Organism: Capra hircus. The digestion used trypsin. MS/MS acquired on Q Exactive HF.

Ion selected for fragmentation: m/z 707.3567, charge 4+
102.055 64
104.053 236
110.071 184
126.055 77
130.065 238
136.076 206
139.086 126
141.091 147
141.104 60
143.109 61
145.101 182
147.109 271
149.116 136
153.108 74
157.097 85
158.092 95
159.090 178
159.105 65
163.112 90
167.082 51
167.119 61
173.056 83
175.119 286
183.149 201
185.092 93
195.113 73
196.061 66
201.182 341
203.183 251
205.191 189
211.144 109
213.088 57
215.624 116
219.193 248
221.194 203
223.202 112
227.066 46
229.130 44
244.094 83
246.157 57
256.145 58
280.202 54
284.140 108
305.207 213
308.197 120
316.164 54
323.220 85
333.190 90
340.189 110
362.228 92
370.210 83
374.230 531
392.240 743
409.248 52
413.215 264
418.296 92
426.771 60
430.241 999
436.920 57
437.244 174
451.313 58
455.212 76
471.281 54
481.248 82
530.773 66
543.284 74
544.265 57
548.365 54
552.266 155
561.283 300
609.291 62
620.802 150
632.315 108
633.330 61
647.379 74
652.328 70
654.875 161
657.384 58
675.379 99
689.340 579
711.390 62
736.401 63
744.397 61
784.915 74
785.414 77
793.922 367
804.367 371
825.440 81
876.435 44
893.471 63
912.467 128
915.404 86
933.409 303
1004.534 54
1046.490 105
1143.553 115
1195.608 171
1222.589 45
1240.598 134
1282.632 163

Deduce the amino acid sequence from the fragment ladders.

The uncharged mass of the precursor at m/z 707.3567 (4+) is 2825.398 Da.

The y series is read from the C-terminus and starts from water plus a proton (19.018):
y1 175.119: +156.101 = R
y2 246.157: +71.038 = A
y3 333.190: +87.033 = S
y4 430.241: +97.051 = P
y5 561.283: +131.042 = M
y6 632.315: +71.032 = A
y7 689.340: +57.025 = G
y8 804.367: +115.027 = D
y9 933.409: +129.042 = E
y10 1046.490: +113.081 = L/I
y11 1143.553: +97.063 = P
y12 1240.598: +97.045 = P
The whole peptide (MH+) lies 1585.81 above the last y ion, matching a stretch of undetermined residues

Series: b; read from: N-terminus; start: a proton (1.007):
b1 392.240: +391.233 = S with the terminal +304.21
b3 675.379: +283.139 = perhaps P + W (order unknown)
b5 876.435: +201.056 = perhaps N + S (order unknown)

Across the two ladders, b 876.435 to the complement of y 1240.598: 710.38 = a stretch of undetermined residues

The steps fix (itraq8)-S[283.139 Da][201.056 Da][710.38 Da]PPLEDGAMPSAR, where a mass stands for residues that they leave open. Each L may be isoleucine.

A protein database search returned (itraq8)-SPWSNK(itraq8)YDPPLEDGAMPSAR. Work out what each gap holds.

283.139: PW, 283.132 by calculation
201.056: SN, 201.075 by calculation
710.38: K(itraq8)YD, 710.391 by calculation
Total: 2825.427 Da calculated, 2825.398 Da from the precursor.

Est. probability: 0.99
Interpreted peaks:
175.119 y1
246.157 y2
333.190 y3
430.241 y4
215.624 y4^2+
561.283 y5
632.315 y6
689.340 y7
804.367 y8
933.409 y9
1046.490 y10
1143.553 y11
1240.598 y12
620.802 y12^2+
392.240 b1
675.379 b3
876.435 b5
654.875 b6^2+
736.401 b7^2+
793.922 b8^2+
158.092 y1-NH3
229.130 y2-NH3
316.164 y3-NH3
413.215 y4-NH3
544.265 y5-NH3
915.404 y9-H2O
1222.589 y12-H2O
471.281 b2-H2O
744.397 b4-H2O
784.915 b8-H2O^2+
785.414 b8-NH3^2+
1282.632 b18-NH3^2+
647.379 a3
157.097 int PS-CO
167.082 int PS-H2O
167.119 int PP-CO
173.056 int DG
183.149 int PL-CO
185.092 int PS
195.113 int PP
211.144 int PL
213.088 int DP
244.094 int DGA
256.145 int PW-CO
284.140 int PW
308.197 int PPL
340.189 int PLE
455.212 int PLED
552.266 int PPLED
609.291 int PPLEDG
825.440 int NK(itraq8)YD
102.055 Imm-E
104.053 Imm-M
136.076 Imm-Y
159.090 Imm-W